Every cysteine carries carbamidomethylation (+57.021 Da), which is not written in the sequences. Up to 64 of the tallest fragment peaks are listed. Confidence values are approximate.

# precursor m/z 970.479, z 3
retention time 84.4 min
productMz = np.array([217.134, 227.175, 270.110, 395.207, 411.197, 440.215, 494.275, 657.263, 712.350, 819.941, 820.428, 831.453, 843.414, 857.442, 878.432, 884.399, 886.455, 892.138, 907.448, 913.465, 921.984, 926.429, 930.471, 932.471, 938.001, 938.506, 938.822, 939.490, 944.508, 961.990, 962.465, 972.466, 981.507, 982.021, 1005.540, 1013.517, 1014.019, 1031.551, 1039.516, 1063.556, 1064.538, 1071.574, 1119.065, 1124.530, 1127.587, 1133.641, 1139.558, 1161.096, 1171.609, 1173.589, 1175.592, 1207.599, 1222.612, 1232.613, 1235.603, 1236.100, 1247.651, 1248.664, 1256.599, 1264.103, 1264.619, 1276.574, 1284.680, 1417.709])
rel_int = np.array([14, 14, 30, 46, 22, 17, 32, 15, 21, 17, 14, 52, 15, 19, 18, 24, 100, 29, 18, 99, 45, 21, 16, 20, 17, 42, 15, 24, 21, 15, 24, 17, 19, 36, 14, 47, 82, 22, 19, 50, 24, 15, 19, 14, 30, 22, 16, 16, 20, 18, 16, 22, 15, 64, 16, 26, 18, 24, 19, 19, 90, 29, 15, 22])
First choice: GDPLGGCQVSPEGYAHLTHLLM[+15.9949]GLASGR
Reliability: fairly high
Also possible: nothing close
Modified residues: oxidation on M22; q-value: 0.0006; Protein: Protein deacetylase HDAC6 (HDAC6, Q9UBN7); Residues: 746-773; Protein's organism: Homo sapiens; Neutral mass: 2908.415 Da
Marked peaks: {"820.43": "y8+", "1171.61": "y11+", "1013.52": "y19++", "1235.60": "y23++", "1264.10": "y24++", "270.11": "b3+", "440.22": "b5+", "657.26": "b7+", "884.40": "b9+", "819.94": "y15-NH3++", "1417.71": "y27-H2O++", "1014.02": "y19++ iso1", "1236.10": "y23++ iso1"}

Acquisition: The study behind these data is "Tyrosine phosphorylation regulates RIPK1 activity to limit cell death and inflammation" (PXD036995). Derived from Homo sapiens. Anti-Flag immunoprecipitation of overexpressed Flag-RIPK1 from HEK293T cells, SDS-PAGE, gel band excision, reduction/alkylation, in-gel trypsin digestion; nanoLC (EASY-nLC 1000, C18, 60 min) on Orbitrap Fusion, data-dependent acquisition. Conditions of this sample: strain: HEK293T; material: cells; genotype: overexpression of Flag-tagged human RIPK1; treatment: anti-Flag pull-down of Flag-RIPK1; extract: anti-Flag immunoprecipitate, in-gel tryptic digest. The proteins had been digested by trypsin. Spectra were acquired by HCD fragmentation; the instrument was Orbitrap Fusion.